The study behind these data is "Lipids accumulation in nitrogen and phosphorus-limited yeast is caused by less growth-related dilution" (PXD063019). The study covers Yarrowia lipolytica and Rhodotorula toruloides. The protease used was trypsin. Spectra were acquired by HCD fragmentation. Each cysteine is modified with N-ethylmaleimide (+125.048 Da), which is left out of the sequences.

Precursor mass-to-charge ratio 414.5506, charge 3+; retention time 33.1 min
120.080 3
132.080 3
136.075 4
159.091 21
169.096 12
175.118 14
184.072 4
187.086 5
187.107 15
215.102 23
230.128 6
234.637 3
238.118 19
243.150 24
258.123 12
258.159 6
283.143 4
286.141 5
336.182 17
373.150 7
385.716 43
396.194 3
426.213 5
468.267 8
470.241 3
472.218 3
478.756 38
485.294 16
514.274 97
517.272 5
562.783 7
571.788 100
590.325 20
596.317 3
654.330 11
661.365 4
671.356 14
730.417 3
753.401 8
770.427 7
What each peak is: imm W 159.091 | y(1) 175.118 | a(2) 187.107 | b(2) 215.102 | internal AW-CO 230.128 | y(4)-NH3++ 234.637 | y(4)++ 243.150 | internal AW 258.123 | b(3) 286.141 | y(6)++ 336.182 | internal DAW 373.150 | y(7)++ 385.716 | y(4)-NH3 468.267 | y(8)-NH3++ 470.241 | b(4) 472.218 | y(8)++ 478.756 | y(4) 485.294 | y(9)++ 514.274 | y(10)-H2O++ 562.783 | y(10)++ 571.788 | y(6)-NH3 654.330 | y(6) 671.356 | y(7)-NH3 753.401 | y(7) 770.427
Possible peptides:
* VDAWVGEPGRR (prob. 99%)
PTMs: none | Elemental formula: C54H84N18O16 | Calculated mass: 1240.6313 Da | Precursor mass error: -1.0 ppm | Backbone bonds with an ion: 7 of 10 | Neutral mass: 1240.630 Da | Order not shown by the fragments: G6-E7, P8-R10